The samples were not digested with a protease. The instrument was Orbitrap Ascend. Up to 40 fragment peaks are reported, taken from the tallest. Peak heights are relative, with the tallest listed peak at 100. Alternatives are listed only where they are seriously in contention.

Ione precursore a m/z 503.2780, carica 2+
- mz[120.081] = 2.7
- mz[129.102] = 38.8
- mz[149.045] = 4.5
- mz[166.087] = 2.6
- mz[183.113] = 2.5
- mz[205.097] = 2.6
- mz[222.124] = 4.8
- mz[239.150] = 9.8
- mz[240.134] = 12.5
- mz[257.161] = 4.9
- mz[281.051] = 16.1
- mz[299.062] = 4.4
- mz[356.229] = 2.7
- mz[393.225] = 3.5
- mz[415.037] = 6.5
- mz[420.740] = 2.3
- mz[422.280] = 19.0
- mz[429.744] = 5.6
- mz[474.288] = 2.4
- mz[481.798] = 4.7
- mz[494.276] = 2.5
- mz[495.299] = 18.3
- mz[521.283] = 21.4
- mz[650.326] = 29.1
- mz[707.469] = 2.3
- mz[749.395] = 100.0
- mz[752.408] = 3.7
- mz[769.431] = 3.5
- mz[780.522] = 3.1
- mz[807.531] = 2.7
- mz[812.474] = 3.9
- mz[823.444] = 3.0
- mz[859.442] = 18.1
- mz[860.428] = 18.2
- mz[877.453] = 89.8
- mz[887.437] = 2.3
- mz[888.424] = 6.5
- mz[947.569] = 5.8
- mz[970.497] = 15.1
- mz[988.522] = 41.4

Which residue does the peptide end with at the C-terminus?
Phenylalanine, symbol F.

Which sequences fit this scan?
{"KQVEQRAF": "near certain"}

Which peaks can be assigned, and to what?
166.087 [y1], 393.225 [y3], 521.283 [y4], 650.326 [y5], 749.395 [y6], 877.453 [y7], 257.161 [b2], 356.229 [b3], 769.431 [b6], 420.740 [b7++], 859.442 [y7-H2O], 860.428 [y7-NH3], 239.150 [b2-H2O], 240.134 [b2-NH3], 752.408 [b6-NH3], 823.444 [b7-NH3], 494.276 [precursor-H2O++], 120.081 [imm(F)]

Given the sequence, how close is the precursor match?
Referenced to the computed m/z of 503.2774, the error is +1.1 ppm.

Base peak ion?
The peak at m/z 749.395 is the ion y6, which here means the last 6 residues (VEQRAF), charge 1+.